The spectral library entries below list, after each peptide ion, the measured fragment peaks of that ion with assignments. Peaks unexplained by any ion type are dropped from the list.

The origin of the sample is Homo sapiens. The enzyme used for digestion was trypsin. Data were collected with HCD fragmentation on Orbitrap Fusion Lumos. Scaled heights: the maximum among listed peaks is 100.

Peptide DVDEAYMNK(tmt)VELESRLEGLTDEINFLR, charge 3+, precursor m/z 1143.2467
120.080/12 "F immonium"
175.118/49 "y1"
187.107/31 "a2"
215.102/14 "b2"
230.170/44 "intact tag"
316.114/18 "int(DEA)"
330.129/23 "b3"
459.174/13 "b4"
530.211/16 "b5"
549.315/9 "y4"
645.366/22 "y5-NH3"
662.399/26 "y5"
693.269/9 "b6"
791.440/68 "y6"
831.943/65 "y14++"
953.002/26 "y16++"
1007.502/12 "y8"
1033.539/29 "y24+++"
1033.871/100 "y24+++ iso1"
1067.064/12 "y18++"
1104.903/23 "y26+++"
1105.237/63 "y26+++ iso1"
1137.576/55 "prec-NH3+++"
1154.579/13 "b18++"
1177.617/28 "y10"
1295.618/9 "b9"
1306.665/10 "y11"
1319.150/22 "b21++"
1319.649/48 "b21++ iso1"
1383.681/9 "b22++"
1384.172/20 "b22++ iso1"
1419.744/12 "y12"
1440.210/10 "b23++"
1449.779/12 "y22++"
1627.311/10 "b26++"
P(correct): 0.99